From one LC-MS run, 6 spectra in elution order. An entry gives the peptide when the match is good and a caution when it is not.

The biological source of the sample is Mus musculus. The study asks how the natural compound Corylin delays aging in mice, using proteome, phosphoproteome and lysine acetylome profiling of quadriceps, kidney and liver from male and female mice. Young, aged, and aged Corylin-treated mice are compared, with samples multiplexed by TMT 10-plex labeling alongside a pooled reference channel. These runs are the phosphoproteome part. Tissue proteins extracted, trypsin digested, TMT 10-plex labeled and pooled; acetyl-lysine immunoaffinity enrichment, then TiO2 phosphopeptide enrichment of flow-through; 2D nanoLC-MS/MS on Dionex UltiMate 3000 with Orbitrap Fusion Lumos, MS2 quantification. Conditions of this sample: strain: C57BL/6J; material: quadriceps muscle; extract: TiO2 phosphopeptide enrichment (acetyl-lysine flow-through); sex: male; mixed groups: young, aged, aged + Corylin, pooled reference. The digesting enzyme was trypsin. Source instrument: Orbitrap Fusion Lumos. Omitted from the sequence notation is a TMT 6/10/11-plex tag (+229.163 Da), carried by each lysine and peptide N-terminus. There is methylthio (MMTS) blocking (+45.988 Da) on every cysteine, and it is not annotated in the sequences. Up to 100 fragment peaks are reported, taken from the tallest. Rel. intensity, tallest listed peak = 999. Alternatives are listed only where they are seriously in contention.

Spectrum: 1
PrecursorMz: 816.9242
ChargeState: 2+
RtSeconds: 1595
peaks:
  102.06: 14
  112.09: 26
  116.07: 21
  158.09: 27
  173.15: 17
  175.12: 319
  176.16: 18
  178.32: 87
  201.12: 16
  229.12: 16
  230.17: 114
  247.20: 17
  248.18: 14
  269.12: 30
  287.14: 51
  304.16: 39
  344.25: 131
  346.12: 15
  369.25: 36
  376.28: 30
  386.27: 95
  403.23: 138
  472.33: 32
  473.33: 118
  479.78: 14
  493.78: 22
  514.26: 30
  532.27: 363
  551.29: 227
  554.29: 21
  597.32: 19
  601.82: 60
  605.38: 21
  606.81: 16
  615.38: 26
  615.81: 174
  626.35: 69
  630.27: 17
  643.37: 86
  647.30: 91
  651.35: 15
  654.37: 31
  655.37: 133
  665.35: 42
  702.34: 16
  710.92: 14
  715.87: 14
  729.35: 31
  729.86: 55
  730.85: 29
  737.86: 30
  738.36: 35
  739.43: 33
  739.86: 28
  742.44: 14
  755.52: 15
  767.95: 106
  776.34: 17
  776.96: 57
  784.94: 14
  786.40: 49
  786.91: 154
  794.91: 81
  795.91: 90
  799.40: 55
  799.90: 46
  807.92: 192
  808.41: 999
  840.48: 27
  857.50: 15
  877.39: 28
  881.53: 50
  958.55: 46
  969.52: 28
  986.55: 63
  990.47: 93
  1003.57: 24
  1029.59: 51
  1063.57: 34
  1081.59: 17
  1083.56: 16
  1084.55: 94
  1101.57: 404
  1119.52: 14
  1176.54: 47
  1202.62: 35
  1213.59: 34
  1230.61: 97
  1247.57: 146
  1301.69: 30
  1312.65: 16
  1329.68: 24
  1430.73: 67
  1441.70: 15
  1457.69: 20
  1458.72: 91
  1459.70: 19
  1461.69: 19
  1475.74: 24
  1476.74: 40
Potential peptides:
  RAGELTEDEVER (confidence 99%)
Fragment matches: 175.12 (y1), 304.16 (y2), 403.23 (y3), 532.27 (y4), 647.30 (y5), 776.34 (y6), 877.39 (y7), 990.47 (y8), 1119.52 (y9), 1176.54 (y10), 1247.57 (y11), 386.27 (b1), 643.37 (b4), 857.50 (b6), 986.55 (b7), 493.78 (b7²⁺), 1101.57 (b8), 551.29 (b8²⁺), 1230.61 (b9), 615.81 (b9²⁺), 1329.68 (b10), 665.35 (b10²⁺), 1458.72 (b11), 729.86 (b11²⁺), 158.09 (y1-NH3), 287.14 (y2-NH3), 514.26 (y4-H2O), 630.27 (y5-NH3), 626.35 (b4-NH3), 739.43 (b5-NH3), 840.48 (b6-NH3), 969.52 (b7-NH3), 1083.56 (b8-H2O), 1084.55 (b8-NH3), 1213.59 (b9-NH3), 606.81 (b9-H2O²⁺), 1312.65 (b10-NH3), 1441.70 (b11-NH3), 615.38 (a4), 958.55 (a7), 1202.62 (a9), 1301.69 (a10), 1430.73 (a11), 807.92 (precursor-H2O²⁺), 808.41 (precursor-NH3²⁺), 201.12 (EV-CO internal), 229.12 (EV internal), 346.12 (TED internal), 102.06 (imm. E), 112.09 (imm. R-NH3), 230.17 (whole tag)

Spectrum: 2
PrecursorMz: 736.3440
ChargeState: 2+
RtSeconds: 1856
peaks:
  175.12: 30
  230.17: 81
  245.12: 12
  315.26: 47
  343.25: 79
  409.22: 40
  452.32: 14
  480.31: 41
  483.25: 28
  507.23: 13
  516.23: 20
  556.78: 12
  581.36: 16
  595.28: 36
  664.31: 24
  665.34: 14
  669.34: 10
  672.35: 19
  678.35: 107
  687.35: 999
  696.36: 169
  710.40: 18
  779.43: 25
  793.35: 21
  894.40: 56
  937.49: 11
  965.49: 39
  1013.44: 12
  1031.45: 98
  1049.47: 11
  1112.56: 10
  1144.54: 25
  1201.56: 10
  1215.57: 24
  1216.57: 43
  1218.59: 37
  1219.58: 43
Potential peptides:
  LHTES(+79.97)GEFSR (confidence 99%)
Fragment matches: 175.12 (y1), 409.22 (y3), 595.28 (y5), 343.25 (b1), 480.31 (b2), 581.36 (b3), 710.40 (b4), 245.12 (y2-NH3), 664.31 (y6-H3PO4), 793.35 (y7-H3PO4), 894.40 (y8-H3PO4), 1031.45 (y9-H3PO4), 516.23 (y9-H3PO4²⁺), 779.43 (b5-H3PO4), 965.49 (b7-H3PO4), 483.25 (b7-H3PO4²⁺), 1112.56 (b8-H3PO4), 556.78 (b8-H3PO4²⁺), 315.26 (a1), 452.32 (a2), 687.35 (precursor-H3PO4²⁺), 230.17 (whole tag)

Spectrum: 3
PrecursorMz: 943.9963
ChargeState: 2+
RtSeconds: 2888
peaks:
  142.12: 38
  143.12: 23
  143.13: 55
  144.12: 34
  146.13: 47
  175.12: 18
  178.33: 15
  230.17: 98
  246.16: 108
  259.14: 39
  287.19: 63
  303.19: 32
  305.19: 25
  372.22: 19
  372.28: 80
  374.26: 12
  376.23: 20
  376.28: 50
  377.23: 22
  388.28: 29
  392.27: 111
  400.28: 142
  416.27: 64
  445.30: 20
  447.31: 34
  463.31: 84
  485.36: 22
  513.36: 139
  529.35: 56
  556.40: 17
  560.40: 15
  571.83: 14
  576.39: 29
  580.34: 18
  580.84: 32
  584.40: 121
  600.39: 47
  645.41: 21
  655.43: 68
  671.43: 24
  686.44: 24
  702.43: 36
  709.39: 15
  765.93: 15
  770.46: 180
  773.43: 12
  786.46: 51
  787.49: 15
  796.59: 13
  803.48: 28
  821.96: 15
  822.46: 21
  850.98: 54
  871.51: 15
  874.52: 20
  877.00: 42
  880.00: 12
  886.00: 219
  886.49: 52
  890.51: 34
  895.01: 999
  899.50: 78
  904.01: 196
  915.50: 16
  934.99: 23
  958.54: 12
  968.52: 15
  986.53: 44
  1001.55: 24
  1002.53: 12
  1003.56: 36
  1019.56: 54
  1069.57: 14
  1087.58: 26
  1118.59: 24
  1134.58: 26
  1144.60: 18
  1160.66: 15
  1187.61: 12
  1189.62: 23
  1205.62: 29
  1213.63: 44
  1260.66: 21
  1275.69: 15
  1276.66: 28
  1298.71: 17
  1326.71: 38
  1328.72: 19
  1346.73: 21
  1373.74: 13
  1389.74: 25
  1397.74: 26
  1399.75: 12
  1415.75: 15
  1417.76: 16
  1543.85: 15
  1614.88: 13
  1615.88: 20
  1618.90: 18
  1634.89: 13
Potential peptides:
  GILAADESVGS(+79.97)MAK (confidence 85%)
  GILAADES(+79.97)VGSMAK (confidence 5%)
The site of the modification is ambiguous.
Fragment matches (first sequence): 376.28 (y1), 447.31 (y2), 287.19 (b1), 400.28 (b2), 513.36 (b3), 584.40 (b4), 655.43 (b5), 770.46 (b6), 899.50 (b7), 986.53 (b8), 968.52 (b8-H2O), 372.28 (a2), 485.36 (a3), 556.40 (a4), 871.51 (a7), 958.54 (a8), 895.01 (precursor-H3PO4²⁺), 230.17 (whole tag)

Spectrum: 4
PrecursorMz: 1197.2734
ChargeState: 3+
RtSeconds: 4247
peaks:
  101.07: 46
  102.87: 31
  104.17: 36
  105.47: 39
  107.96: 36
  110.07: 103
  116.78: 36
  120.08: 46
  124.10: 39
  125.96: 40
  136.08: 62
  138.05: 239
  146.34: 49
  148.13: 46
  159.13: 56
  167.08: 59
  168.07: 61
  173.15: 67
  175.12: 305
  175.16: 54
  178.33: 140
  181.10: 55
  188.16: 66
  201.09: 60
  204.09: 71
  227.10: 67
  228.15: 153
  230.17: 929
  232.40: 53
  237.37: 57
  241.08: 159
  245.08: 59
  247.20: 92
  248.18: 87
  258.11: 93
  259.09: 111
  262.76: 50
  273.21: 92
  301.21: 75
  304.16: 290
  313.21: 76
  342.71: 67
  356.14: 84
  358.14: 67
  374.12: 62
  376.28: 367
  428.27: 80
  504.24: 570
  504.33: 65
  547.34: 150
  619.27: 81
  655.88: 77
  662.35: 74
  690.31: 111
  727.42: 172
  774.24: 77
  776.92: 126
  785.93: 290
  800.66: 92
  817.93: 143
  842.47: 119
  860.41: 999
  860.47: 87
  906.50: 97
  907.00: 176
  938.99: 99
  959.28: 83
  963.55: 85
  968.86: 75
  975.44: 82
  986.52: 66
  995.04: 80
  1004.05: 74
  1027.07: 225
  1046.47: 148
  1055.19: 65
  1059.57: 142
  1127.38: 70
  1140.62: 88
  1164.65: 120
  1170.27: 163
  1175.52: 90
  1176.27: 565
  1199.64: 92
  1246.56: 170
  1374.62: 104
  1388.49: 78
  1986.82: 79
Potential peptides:
  M(+15.99)VALMQEKNDLQLQVQAEADGLADAEER (confidence 70%)
  MVALM(+15.99)QEKNDLQLQVQAEADGLADAEER (confidence 15%)
The site of the modification is ambiguous.
Fragment matches (first sequence): 175.12 (y1), 304.16 (y2), 504.24 (y4), 619.27 (y5), 690.31 (y6), 860.41 (y8), 975.44 (y9), 1046.47 (y10), 1175.52 (y11), 1246.56 (y12), 1374.62 (y13), 817.93 (b10²⁺), 995.04 (b13²⁺), 1199.64 (b17-NH3²⁺), 258.11 (ADA internal), 101.07 (imm. Q), 230.17 (whole tag)

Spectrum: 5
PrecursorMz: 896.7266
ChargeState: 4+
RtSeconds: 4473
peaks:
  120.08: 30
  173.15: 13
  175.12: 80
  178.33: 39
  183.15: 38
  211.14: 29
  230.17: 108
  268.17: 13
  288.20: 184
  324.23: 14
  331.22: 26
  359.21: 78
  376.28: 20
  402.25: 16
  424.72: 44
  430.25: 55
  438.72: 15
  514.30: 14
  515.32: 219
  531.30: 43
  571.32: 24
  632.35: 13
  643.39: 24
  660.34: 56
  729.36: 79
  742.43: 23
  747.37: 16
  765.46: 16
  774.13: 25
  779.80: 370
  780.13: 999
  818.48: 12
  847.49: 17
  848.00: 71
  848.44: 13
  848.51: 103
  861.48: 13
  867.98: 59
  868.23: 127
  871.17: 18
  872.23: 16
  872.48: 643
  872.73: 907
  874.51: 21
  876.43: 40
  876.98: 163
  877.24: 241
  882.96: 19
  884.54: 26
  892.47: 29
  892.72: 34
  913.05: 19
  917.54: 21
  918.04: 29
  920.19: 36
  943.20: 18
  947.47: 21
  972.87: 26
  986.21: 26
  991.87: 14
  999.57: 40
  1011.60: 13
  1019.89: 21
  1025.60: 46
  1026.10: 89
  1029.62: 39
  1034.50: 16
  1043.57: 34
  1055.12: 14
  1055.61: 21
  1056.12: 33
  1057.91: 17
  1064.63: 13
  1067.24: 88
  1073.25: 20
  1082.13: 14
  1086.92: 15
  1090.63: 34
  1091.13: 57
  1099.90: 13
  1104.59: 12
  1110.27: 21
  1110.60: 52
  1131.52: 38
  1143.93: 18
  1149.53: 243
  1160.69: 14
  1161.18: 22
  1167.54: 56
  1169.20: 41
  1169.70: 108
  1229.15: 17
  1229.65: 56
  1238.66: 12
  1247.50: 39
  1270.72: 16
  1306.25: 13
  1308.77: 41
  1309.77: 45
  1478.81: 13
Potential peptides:
  EATES(+79.97)FASDPILYRPVAVALDTKGPEIR (confidence 55%)
  EATESFAS(+79.97)DPILYRPVAVALDTKGPEIR (confidence 40%)
The site of the modification is ambiguous.
Fragment matches (first sequence): 175.12 (y1), 288.20 (y2), 514.30 (y4), 571.32 (y5), 1029.62 (y7), 515.32 (y7²⁺), 848.00 (y14²⁺), 1169.20 (y19²⁺), 779.80 (y19³⁺), 359.21 (b1), 430.25 (b2), 531.30 (b3), 660.34 (b4), 1247.50 (b9), 917.54 (y15-NH3²⁺), 1055.12 (y17-H2O²⁺), 1055.61 (y17-NH3²⁺), 1160.69 (y19-NH3²⁺), 729.36 (b5-H3PO4), 876.43 (b6-H3PO4), 947.47 (b7-H3PO4), 1034.50 (b8-H3PO4), 1149.53 (b9-H3PO4), 1229.15 (b21-H3PO4²⁺), 331.22 (a1), 402.25 (a2), 632.35 (a4), 872.23 (precursor-H3PO4⁴⁺), 892.47 (precursor-NH3⁴⁺), 268.17 (PVA internal), 324.23 (PIL internal), 643.39 (PILYR internal), 120.08 (imm. F), 230.17 (whole tag), 780.13 (y19³⁺ 13C), 848.51 (y14²⁺ 13C), 892.72 (precursor-NH3⁴⁺ 13C), 918.04 (y15-NH3²⁺ 13C), 1056.12 (y17-NH3²⁺ 13C), 1161.18 (y19-NH3²⁺ 13C), 1169.70 (y19²⁺ 13C)

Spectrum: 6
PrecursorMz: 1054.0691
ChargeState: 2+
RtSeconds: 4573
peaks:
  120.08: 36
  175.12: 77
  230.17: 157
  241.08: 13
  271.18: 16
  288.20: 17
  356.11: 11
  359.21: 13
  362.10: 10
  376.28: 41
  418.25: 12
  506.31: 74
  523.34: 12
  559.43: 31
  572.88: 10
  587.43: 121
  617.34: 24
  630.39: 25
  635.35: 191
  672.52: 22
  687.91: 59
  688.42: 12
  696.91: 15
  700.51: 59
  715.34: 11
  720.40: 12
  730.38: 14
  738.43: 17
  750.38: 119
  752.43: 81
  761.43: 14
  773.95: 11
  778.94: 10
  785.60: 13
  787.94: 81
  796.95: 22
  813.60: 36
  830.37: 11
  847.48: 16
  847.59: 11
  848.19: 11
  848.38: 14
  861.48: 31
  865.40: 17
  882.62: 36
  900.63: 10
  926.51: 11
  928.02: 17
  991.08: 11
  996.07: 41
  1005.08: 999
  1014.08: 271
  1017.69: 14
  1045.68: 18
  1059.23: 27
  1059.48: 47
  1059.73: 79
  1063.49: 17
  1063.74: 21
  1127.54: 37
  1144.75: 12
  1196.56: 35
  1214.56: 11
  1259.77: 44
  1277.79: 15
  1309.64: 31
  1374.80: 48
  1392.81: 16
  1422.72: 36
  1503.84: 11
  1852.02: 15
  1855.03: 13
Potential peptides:
  KLLS(+79.97)YVDDEAFIR (confidence 99%)
Fragment matches: 175.12 (y1), 288.20 (y2), 506.31 (y4), 635.35 (y5), 750.38 (y6), 865.40 (y7), 1127.54 (y9), 587.43 (b1), 700.51 (b2), 813.60 (b3), 271.18 (y2-NH3), 418.25 (y3-NH3), 617.34 (y5-H2O), 848.38 (y7-NH3), 1196.56 (y10-H3PO4), 1309.64 (y11-H3PO4), 1422.72 (y12-H3PO4), 882.62 (b4-H3PO4), 1045.68 (b5-H3PO4), 1144.75 (b6-H3PO4), 572.88 (b6-H3PO4²⁺), 1259.77 (b7-H3PO4), 630.39 (b7-H3PO4²⁺), 1374.80 (b8-H3PO4), 687.91 (b8-H3PO4²⁺), 1503.84 (b9-H3PO4), 752.43 (b9-H3PO4²⁺), 787.94 (b10-H3PO4²⁺), 861.48 (b11-H3PO4²⁺), 559.43 (a1), 672.52 (a2), 785.60 (a3), 1005.08 (precursor-H3PO4²⁺), 120.08 (imm. F), 230.17 (whole tag)